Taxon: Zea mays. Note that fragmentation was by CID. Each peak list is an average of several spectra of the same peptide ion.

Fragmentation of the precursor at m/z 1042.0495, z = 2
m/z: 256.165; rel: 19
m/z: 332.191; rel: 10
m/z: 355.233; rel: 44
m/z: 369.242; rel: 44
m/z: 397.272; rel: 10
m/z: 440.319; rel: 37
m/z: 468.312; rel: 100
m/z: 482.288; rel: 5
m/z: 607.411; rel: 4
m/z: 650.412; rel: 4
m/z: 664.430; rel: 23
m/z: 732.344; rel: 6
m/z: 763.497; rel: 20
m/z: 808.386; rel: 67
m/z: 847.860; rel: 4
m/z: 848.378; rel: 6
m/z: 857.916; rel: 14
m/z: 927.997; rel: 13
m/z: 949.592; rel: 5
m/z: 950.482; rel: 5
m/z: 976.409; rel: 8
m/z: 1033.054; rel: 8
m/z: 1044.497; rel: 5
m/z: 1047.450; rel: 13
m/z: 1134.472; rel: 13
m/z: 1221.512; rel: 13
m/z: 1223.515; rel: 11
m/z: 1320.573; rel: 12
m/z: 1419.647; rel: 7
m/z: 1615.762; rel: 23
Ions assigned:
256.165,b3
332.191,y3
355.233,internal AALV
369.242,b4
440.319,a5
468.312,b5
482.288,internal PVVVS
664.430,b7
732.344,y7
763.497,b8
808.386,y16 2+
857.916,y17 2+
949.592,b10
976.409,y9
1047.450,y10
1134.472,y11
1221.512,y12
1320.573,y13
1419.647,y14
1615.762,y16
Matches:
  IAALVPVVVSSAEDGDEVANK, confident, 99%
Explained intensity: 88%
Cleavages seen: 11 of 20
Order not shown by the fragments: I1-A3, P6-V7, E13-D14, G15-V18, A19-K21